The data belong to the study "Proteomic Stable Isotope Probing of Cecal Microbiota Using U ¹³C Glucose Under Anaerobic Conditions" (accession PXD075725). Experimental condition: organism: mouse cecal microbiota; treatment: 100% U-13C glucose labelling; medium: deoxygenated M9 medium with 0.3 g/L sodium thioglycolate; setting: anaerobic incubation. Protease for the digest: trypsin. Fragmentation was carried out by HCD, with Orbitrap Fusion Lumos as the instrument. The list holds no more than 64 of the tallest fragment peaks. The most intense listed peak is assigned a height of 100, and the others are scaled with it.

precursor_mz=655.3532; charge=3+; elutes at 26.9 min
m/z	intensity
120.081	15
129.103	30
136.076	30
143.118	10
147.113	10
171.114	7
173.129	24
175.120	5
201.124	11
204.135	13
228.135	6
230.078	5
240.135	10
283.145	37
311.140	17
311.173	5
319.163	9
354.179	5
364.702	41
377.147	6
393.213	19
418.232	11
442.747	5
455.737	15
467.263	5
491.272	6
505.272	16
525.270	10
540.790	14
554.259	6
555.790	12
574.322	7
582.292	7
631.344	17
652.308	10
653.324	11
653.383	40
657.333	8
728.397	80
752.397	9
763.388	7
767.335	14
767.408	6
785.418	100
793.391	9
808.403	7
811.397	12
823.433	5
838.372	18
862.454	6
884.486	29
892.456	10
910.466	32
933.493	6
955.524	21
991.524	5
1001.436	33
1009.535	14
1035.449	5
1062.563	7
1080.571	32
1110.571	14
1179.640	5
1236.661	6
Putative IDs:
1) EKPQQAEVVAVGPGGVVDGK: confident
Modified residues: none; Formula: C85H142N24O29; Precursor mass error: +0.2 ppm; Bonds covered: 12 of 19; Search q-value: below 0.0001; Precursor neutral mass: 1963.038 Da; Order not fixed by the main ion series: E1-E7, G15-V16
Fragment ions: y1-H2O+ 129.103, VA-CO internal 143.118, y1+ 147.113, VA internal 171.114, y2+ 204.135, AVG internal 228.135, b2-H2O+ 240.135, VGPG internal 311.173, y3+ 319.163, PQQ internal 354.179, y8++ 364.702, y9++ 393.213, y4+ 418.232, y10++ 442.747, b8++ 455.737, b9++ 505.272, PGGVVD internal 525.270, b10++ 540.790, PQQAE internal 554.259, y6+ 574.322, y7+ 631.344, PQQAEV internal 653.324, y8+ 728.397, y9-H2O+ 767.408, y9+ 785.418, b7-H2O+ 793.391, b7+ 811.397, y10+ 884.486, b8-H2O+ 892.456, b8+ 910.466, y11+ 955.524, b9-H2O+ 991.524, b9+ 1009.535, b10-H2O+ 1062.563, b10+ 1080.571, b11+ 1179.640, b12+ 1236.661
Apparently also in the isolation window: YFYADGYQER, charge 2, m/z 656.29; its peaks: y1+ 175.120, b2+ 311.140, y5+ 652.308, y6+ 767.335, y7+ 838.372, y8+ 1001.436